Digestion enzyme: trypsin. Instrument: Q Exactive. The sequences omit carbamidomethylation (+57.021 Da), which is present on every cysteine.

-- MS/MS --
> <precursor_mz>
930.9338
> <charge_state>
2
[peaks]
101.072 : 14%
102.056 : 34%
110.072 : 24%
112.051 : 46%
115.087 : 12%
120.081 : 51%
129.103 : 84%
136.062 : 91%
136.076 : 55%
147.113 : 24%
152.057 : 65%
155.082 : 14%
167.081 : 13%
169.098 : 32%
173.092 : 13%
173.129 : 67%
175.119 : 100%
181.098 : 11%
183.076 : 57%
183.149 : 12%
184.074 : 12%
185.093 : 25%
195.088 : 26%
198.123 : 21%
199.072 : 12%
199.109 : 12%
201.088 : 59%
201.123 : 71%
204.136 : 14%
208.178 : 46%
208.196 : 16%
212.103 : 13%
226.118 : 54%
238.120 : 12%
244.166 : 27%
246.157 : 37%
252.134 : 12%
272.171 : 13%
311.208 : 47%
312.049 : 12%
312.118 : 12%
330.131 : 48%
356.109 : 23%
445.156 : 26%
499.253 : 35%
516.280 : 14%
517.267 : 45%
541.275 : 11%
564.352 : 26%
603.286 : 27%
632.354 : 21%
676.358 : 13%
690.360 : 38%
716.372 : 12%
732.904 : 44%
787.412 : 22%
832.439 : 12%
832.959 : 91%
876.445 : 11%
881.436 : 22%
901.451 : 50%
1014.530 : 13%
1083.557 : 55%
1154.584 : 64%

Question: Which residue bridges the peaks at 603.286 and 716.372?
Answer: Subtraction gives 113.086, which matches the residue mass of leucine or isoleucine (L/I) (113.084).

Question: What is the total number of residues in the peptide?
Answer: Residue count: 16.

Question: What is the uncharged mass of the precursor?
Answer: 1859.853 Da, i.e. (m/z − 1.00728) × 2.

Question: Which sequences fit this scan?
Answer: TVLS(ph)KAS(ph)LNALNNEAR (0.95)

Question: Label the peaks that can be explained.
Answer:
175.12  y1
246.16  y2
603.29  y5
716.37  y6
787.41  y7
901.45  y8
1014.53  y9
201.12  b2
499.25  y9-17^2
1083.56  y10-98
1154.58  y11-98
173.13  a2
102.06  immonium E